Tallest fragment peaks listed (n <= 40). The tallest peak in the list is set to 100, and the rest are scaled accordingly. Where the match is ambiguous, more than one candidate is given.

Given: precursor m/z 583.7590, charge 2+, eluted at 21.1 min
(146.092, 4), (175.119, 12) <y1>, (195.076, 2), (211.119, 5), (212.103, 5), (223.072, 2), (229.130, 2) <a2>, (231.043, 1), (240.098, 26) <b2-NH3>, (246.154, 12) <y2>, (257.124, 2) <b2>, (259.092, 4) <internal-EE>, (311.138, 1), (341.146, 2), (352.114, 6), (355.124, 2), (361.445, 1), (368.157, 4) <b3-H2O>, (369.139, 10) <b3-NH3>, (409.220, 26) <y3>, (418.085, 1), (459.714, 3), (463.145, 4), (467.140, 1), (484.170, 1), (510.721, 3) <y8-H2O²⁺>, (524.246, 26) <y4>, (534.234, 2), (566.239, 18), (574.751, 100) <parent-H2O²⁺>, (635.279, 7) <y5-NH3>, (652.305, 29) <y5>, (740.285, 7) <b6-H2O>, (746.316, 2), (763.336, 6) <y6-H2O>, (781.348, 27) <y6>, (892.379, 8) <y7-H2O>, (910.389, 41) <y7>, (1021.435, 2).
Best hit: QQEEQDYAR
Certainty: secure, 99%
Intensity explained: 84%
Bond coverage: 7 of 8
Precursor neutral mass: 1165.503 Da
Stretches of unproven order: none

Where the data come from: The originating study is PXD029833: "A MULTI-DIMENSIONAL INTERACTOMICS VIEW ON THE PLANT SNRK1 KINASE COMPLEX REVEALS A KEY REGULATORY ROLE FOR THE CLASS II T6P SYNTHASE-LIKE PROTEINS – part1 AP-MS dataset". Sampled organism(s): Arabidopsis thaliana. The digest was prepared with trypsin.